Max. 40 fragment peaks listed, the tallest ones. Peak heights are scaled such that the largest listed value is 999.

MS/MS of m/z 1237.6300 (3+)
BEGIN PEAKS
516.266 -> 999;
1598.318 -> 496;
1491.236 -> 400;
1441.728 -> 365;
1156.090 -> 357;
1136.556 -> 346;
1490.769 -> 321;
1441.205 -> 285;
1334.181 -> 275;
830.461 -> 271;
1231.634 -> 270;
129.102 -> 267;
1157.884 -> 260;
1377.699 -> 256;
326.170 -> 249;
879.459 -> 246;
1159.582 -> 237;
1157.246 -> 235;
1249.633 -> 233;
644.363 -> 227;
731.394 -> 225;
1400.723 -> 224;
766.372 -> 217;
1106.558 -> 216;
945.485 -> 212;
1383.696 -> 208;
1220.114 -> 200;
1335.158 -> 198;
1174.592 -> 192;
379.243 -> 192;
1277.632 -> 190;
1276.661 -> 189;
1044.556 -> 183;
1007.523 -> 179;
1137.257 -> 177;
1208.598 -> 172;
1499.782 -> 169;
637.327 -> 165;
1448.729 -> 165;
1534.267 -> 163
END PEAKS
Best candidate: KLHEEEIQELQAQIQEQHVQIDVDVSKPDLTA
Match probability: 0.99
Error: -3.2 ppm | Matched intensity: 79% | Backbone bonds with an ion: 20 of 31 | Source protein: Vimentin (VIM, P08670) | Protein positions: 236-267 | Precursor neutral mass: 3709.868 Da
Annotated peaks: 516.266 [y5] | 644.363 [y6] | 731.394 [y7] | 830.461 [y8] | 945.485 [y9] | 1044.556 [y10] | 1159.582 [y11] | 1400.723 [y13] | 1499.782 [y14] | 1231.634 [y22++] | 1157.246 [y30+++] | 379.243 [b3] | 637.327 [b5] | 766.372 [b6] | 879.459 [b7] | 1007.523 [b8] | 1136.556 [b9] | 1249.633 [b10] | 1377.699 [b11] | 1448.729 [b12] | 1106.558 [b18++] | 1156.090 [b19++] | 1220.114 [b20++] | 1276.661 [b21++] | 1334.181 [b22++] | 1383.696 [b23++] | 1441.205 [b24++] | 1490.769 [b25++] | 1534.267 [b26++] | 1598.318 [b27++] | 326.170 [int. PDL]

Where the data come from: Sample from Homo sapiens. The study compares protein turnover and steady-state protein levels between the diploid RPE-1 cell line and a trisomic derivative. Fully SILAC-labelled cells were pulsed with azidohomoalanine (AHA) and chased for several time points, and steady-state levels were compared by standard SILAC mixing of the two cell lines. Recorded for this sample: material: cells. Note that fragmentation was by HCD.